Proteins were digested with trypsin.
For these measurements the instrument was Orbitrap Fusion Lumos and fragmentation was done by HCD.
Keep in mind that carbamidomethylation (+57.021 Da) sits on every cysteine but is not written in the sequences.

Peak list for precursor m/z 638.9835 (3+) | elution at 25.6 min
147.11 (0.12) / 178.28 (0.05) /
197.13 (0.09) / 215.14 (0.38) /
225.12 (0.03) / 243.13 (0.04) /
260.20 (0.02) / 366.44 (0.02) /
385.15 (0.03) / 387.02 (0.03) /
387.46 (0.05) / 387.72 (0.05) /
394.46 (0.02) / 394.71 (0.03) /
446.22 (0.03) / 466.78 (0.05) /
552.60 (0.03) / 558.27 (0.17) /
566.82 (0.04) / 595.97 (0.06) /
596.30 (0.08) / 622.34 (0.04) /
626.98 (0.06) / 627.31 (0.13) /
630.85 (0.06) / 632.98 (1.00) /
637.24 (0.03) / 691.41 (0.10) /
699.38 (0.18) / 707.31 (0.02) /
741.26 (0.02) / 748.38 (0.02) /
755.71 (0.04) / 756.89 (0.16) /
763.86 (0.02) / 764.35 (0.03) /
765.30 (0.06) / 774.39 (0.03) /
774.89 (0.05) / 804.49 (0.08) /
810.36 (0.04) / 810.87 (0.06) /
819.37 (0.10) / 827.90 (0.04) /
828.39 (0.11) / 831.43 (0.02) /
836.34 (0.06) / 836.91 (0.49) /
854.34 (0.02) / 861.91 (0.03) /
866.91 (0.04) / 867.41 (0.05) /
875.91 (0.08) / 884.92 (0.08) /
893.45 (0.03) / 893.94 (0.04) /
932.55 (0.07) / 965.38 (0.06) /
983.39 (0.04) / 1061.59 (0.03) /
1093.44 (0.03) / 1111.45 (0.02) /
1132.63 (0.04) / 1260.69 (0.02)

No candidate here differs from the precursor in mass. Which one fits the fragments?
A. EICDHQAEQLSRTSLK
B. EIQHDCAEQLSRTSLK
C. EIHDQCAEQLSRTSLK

Answer A: EICDHQAEQLSRTSLK.

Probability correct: 0.99
Annotated peaks:
mz,ion
147.11,y_1
215.14,a_2
225.12,b_2-H2O
243.13,b_2
260.20,y_2
385.15,b_3-H2O
466.78,y_8^2+
558.27,y_14^3+
566.82,y_10^2+
595.97,y_15^3+
596.30,y_15^3+ isotope
622.34,y_11-NH3^2+
630.85,y_11^2+
632.98,precursor-H2O^3+
637.24,b_5-H2O
691.41,y_6
699.38,y_12^2+
748.38,y_13-NH3^2+
756.89,y_13^2+
765.30,b_6-H2O
804.49,y_7
819.37,b_14-H2O^2+
827.90,y_14-H2O^2+
836.34,b_7-H2O
836.91,y_14^2+
854.34,b_7
875.91,b_15-H2O^2+
884.92,b_15^2+
893.45,y_15^2+
893.94,y_15^2+ isotope
932.55,y_8
965.38,b_8-H2O
983.39,b_8
1061.59,y_9
1093.44,b_9-H2O
1111.45,b_9
1132.63,y_10
1260.69,y_11